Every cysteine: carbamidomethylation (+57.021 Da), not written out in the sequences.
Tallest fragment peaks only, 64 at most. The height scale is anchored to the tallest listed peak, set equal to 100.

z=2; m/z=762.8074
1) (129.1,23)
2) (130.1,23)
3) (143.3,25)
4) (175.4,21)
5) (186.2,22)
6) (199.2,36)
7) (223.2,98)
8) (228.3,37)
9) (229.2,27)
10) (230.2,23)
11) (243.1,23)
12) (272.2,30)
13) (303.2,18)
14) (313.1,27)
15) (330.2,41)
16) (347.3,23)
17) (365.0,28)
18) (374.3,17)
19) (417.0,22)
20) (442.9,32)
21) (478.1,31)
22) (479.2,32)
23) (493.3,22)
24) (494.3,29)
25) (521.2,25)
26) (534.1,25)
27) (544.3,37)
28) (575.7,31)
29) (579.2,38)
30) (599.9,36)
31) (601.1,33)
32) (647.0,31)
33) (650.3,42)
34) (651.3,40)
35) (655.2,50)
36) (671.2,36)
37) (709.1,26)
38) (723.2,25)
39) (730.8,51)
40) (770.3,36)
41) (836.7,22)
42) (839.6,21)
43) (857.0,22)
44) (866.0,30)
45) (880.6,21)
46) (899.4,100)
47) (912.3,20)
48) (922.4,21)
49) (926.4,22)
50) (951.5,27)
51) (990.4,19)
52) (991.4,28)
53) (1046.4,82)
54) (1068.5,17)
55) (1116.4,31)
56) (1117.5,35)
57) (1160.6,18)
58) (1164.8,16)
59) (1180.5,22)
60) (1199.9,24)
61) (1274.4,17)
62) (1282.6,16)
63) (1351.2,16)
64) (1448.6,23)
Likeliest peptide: SYNNFEDFMSDR
Certainty: 99%
Next best: none in contention
PTMs: none | Molecular formula: C65H89N17O24S | Calculated mass: 1523.5987 Da | Intensity explained: 26% | Bond coverage: 6 of 11 | Protein match: Tetraspanin-36 (tspan36, Q6NWG0) | Residues: 36-47 | Species: Danio rerio | Observed mass: 1523.600 Da
Fragment ions: 223.2 = a2 | 272.2 = y2-H2O | 347.3 = b3-H2O | 365.0 = b3 | 479.2 = b4 | 655.2 = y5 | 770.3 = y6 | 899.4 = y7 | 1046.4 = y8 | 1160.6 = y9 | 1274.4 = y10

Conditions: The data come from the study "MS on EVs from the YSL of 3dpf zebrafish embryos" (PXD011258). Sample: Danio rerio. Recorded for this sample: material: extracellular vesicles. Digestion was done with trypsin. Run on LTQ Orbitrap, fragmented with HCD. Fragment masses are of low resolution, good to about 0.5 m/z.